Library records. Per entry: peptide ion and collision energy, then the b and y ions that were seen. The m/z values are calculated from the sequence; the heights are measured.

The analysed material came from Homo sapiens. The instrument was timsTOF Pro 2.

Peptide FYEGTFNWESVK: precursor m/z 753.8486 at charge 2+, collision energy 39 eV
1067.516 | 1.00 [y9]; 440.182 | 0.39 [b3]; 311.139 | 0.33 [b2]; 909.446 | 0.31 [y7]; 1196.558 | 0.28 [y10]; 598.251 | 0.28 [b5];
762.378 | 0.25 [y6]; 462.256 | 0.22 [y4]; 745.319 | 0.22 [b6]; 333.213 | 0.19 [y3]; 648.335 | 0.18 [y5]; 859.362 | 0.15 [b7];
1359.622 | 0.13 [y11]; 1010.494 | 0.13 [y8]; 1261.516 | 0.10 [b10]; 497.203 | 0.08 [b4]; 246.181 | 0.05 [y2]

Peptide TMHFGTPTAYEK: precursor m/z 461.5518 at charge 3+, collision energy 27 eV
354.682 | 1.00 [y6^2]; 386.676 | 0.82 [b7^2]; 276.155 | 0.74 [y2]; 405.206 | 0.67 [y7^2]; 574.244 | 0.64 [b5]; 439.219 | 0.53 [y3];
370.154 | 0.50 [b3]; 611.304 | 0.46 [y5]; 510.256 | 0.45 [y4]; 708.356 | 0.42 [y6]; 809.404 | 0.38 [y7]; 675.292 | 0.36 [b6];
575.780 | 0.06 [y10^2]

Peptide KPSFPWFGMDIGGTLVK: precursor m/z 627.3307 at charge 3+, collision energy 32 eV
784.403 | 1.00 [y14^2]; 687.440 | 0.86 [y7]; 743.388 | 0.86 [b6]; 802.467 | 0.73 [y8]; 474.242 | 0.67 [b8^2]; 460.255 | 0.57 [b4];
990.529 | 0.53 [y10]; 574.356 | 0.52 [y6]; 947.477 | 0.43 [b8]; 1193.545 | 0.36 [b10]; 890.456 | 0.27 [b7]; 933.507 | 0.19 [y9]

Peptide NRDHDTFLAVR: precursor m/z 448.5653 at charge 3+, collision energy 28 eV
458.309 | 1.00 [y4]; 345.224 | 0.67 [y3]; 706.425 | 0.63 [y6]; 605.377 | 0.54 [y5]; 370.160 | 0.51 [b6^2]; 386.178 | 0.45 [b3];
319.636 | 0.45 [b5^2]; 638.264 | 0.42 [b5]; 443.694 | 0.39 [b7^2]; 274.187 | 0.37 [y2]; 523.237 | 0.35 [b4]; 739.312 | 0.27 [b6];
886.380 | 0.25 [b7]; 821.452 | 0.14 [y7]; 1070.501 | 0.13 [b9]; 535.754 | 0.04 [b9^2]

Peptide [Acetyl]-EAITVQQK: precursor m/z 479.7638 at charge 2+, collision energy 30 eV
603.346 | 1.00 [y5]; 403.230 | 0.86 [y3]; 502.298 | 0.79 [y4]; 243.098 | 0.72 [b2]; 716.430 | 0.50 [y6]; 684.356 | 0.46 [b6];
457.229 | 0.37 [b4]

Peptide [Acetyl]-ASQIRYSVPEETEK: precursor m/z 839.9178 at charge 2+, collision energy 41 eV
831.409 | 1.00 [y7]; 947.495 | 0.69 [b8]; 918.441 | 0.52 [y8]; 761.394 | 0.41 [b6]; 377.203 | 0.38 [y3]; 1302.632 | 0.28 [b11]

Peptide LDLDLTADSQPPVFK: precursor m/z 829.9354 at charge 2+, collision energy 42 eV
988.510 | 1.00 [y9]; 587.355 | 0.92 [y5]; 1089.557 | 0.70 [y10]; 457.229 | 0.58 [b4]; 917.473 | 0.57 [y8]; 490.302 | 0.49 [y4];
570.313 | 0.35 [b5]; 671.361 | 0.33 [b6]; 857.425 | 0.30 [b8]; 742.398 | 0.20 [b7]; 229.118 | 0.18 [b2]; 802.446 | 0.18 [y7];
715.414 | 0.17 [y6]; 1072.516 | 0.16 [b10]; 342.202 | 0.13 [b3]; 1202.642 | 0.13 [y11]; 294.181 | 0.12 [y2]; 944.457 | 0.10 [b9];
393.250 | 0.08 [y3]; 1365.690 | 0.04 [b13]; 1266.621 | 0.04 [b12]; 1430.753 | 0.04 [y13]; 1545.780 | 0.03 [y14]; 1317.668 | 0.01 [y12]

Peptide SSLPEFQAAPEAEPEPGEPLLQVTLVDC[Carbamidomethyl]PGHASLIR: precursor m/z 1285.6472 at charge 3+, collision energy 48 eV
931.452 | 1.00 [b9]; 505.764 | 0.78 [y9^2]; 769.411 | 0.60 [y14^2]; 860.415 | 0.58 [b8]; 1228.584 | 0.56 [b12]; 850.489 | 0.47 [y8];
995.051 | 0.47 [y18^2]; 661.319 | 0.44 [b6]; 1224.615 | 0.44 [y11]; 833.441 | 0.38 [y15^2]; 559.356 | 0.37 [y5]; 789.378 | 0.33 [b7];
1498.263 | 0.28 [y28^2]; 1462.745 | 0.14 [y27^2]; 1157.547 | 0.06 [b11]

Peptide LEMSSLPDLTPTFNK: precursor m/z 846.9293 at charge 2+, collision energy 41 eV
1032.536 | 1.00 [y9]; 606.325 | 0.87 [y5]; 548.238 | 0.61 [b5]; 707.372 | 0.61 [y6]; 243.134 | 0.55 [b2]; 661.323 | 0.45 [b6];
986.486 | 0.42 [b9]; 461.206 | 0.36 [b4]; 935.483 | 0.36 [y8]; 1087.534 | 0.36 [b10]; 374.174 | 0.31 [b3]; 758.375 | 0.30 [b7];
873.402 | 0.30 [b8]; 820.456 | 0.27 [y7]; 1232.652 | 0.26 [y11]; 1450.725 | 0.20 [y13]; 1145.620 | 0.10 [y10]; 1319.684 | 0.05 [y12]

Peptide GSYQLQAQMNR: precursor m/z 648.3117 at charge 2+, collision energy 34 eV
747.357 | 1.00 [y6]; 436.183 | 0.67 [b4]; 420.202 | 0.62 [y3]; 308.124 | 0.62 [b3]; 748.362 | 0.59 [b7]; 860.441 | 0.55 [y7];
548.261 | 0.51 [y4]; 876.421 | 0.43 [b8]; 988.499 | 0.43 [y8]; 619.298 | 0.18 [y5]; 677.325 | 0.17 [b6]

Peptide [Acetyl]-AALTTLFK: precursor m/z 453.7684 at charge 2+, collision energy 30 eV
609.361 | 1.00 [y5]; 793.482 | 0.30 [y7]; 722.445 | 0.19 [y6]; 298.176 | 0.18 [b3]; 294.181 | 0.17 [y2]; 508.313 | 0.17 [y4];
399.224 | 0.13 [b4]; 407.265 | 0.13 [y3]

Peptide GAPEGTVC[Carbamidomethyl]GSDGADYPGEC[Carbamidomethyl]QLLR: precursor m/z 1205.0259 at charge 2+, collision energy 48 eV
1031.410 | 1.00 [b11]; 1274.495 | 0.82 [b14]; 772.329 | 0.77 [b8]; 513.230 | 0.75 [b6]; 916.383 | 0.66 [b10]; 1135.556 | 0.62 [y9];
529.346 | 0.43 [y4]; 412.183 | 0.09 [b5]; 972.493 | 0.09 [y8]

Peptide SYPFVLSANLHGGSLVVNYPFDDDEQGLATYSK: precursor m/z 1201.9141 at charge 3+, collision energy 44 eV
793.354 | 1.00 [y14^2]; 794.408 | 0.82 [b7]; 928.489 | 0.81 [b18^2]; 1010.020 | 0.71 [b19^2]; 874.886 | 0.68 [y15^2]; 1058.547 | 0.67 [b20^2];
981.442 | 0.60 [y17^2]; 821.933 | 0.54 [b16^2]; 871.467 | 0.53 [b17^2]; 931.908 | 0.51 [y16^2]; 1341.580 | 0.51 [y12]; 1030.976 | 0.48 [y18^2];
1092.572 | 0.47 [b10]; 569.293 | 0.44 [y5]; 397.208 | 0.41 [y3]; 739.398 | 0.40 [y7]; 996.500 | 0.38 [y9]; 1488.649 | 0.37 [y13];
1585.702 | 0.25 [y14]; 1449.183 | 0.18 [y27^2]; 1405.667 | 0.08 [y26^2]